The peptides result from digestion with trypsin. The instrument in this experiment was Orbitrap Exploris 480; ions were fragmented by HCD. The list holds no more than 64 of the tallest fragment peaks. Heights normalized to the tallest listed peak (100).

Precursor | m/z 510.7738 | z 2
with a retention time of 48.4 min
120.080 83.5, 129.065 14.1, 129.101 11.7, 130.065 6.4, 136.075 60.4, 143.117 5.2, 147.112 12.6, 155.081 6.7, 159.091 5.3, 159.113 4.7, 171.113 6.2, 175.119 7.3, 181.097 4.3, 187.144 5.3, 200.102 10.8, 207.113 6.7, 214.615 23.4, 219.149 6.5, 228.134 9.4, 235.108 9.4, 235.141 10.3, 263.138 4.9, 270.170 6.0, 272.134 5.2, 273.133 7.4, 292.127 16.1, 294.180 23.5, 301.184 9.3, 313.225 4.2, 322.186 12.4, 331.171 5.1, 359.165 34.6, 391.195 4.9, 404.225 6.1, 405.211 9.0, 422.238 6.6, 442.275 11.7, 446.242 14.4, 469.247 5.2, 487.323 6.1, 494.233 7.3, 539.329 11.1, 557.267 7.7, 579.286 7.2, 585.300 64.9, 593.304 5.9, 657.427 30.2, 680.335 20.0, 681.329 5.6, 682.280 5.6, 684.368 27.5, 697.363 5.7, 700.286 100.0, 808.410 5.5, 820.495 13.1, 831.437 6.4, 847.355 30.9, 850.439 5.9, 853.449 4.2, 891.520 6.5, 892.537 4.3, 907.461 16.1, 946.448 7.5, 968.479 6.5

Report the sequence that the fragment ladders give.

Neutral mass 1019.533 Da (precursor m/z 510.7738, 2+).

For the y series, read from the C-terminus and start from water plus a proton (19.018):
y1 175.119: +156.101 = R
y2 322.186: +147.067 = F
y4 494.233: +172.047 = a gap that may be D + G (this step gives no order)
y5 593.304: +99.071 = V
y6 680.335: +87.031 = S
y8 850.439: +170.104 = a gap that may be A + V, or G + L/I (this step gives no order)
y9 907.461: +57.022 = G
From: last y ion; to: whole peptide (MH+); difference: 113.08 = L/I

b series, read from the N-terminus, beginning at a proton (1.007):
b2 171.113: +170.106 = a gap that may be A + V, or G + L/I (this step gives no order)
b3 228.134: +57.021 = G

Given the precursor mass, the b ion at 228.134 and the y ion at 680.335 break bonds that are 113.08 apart: L/I

Reading, N- to C-terminus: LGGLSV(172.047 Da)FR (unresolved stretches are given as masses). L stands for leucine or isoleucine, which have the same mass.

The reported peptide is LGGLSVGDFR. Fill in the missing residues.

The gap of 172.047 is GD, calculated 172.048.
Its calculated mass is 1019.540 Da, and the precursor gives 1019.533.

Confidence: 0.99
Interpreted peaks: immonium F (120.080) | y6 (680.335) | y9 (907.461) | y2 (322.186) | b3 (228.134) | y4 (494.233) | y1 (175.119) | b2 (171.113) | y5 (593.304) | y8 (850.439) | a2 (143.117)